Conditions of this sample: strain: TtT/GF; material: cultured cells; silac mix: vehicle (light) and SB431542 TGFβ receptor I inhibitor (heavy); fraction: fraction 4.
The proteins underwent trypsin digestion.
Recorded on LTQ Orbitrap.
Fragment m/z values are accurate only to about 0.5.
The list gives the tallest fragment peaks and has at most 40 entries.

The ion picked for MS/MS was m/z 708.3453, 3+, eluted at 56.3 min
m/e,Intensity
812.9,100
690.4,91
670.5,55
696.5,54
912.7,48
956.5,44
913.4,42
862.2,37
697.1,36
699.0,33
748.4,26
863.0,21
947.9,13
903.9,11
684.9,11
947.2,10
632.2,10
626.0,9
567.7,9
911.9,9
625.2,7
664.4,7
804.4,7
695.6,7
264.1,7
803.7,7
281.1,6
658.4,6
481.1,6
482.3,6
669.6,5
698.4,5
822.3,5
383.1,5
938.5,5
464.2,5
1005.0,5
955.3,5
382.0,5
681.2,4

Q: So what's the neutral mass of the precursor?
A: 2122.014 Da, i.e. (m/z − 1.00728) × 3.

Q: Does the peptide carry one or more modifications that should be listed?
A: Yes. Modification(s): a heavy SILAC label on R19.

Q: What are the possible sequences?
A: NPSTVEVFDLAQSNSEHSR[Label:13C(6)] (99%)

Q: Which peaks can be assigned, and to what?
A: 281.1 b3-H2O, 383.1 b4-NH3, 567.7 y10++, 625.2 y11++, 632.2 y17-H2O+++, 670.5 y18+++, 699.0 y12++, 748.4 y13++, 812.9 y14++, 822.3 y7, 862.2 y15++, 903.9 y16-H2O++, 912.7 y16++, 947.9 y17-H2O++ or y17-NH3++, 956.5 y17++, 1005.0 y18++

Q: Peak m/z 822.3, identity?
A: m/z: 822.3 | Ion: y7 | Description: the last 7 residues (SNSEHSR), charge 1+

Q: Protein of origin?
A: Phosphoribosylformylglycinamidine synthase (Pfas, Q5SUR0), residues 213 to 231.

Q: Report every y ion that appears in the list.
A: y7, y10, y11, y12, y13, y14, y15, y16, y17 and y18.

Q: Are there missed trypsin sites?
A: The peptide contains none.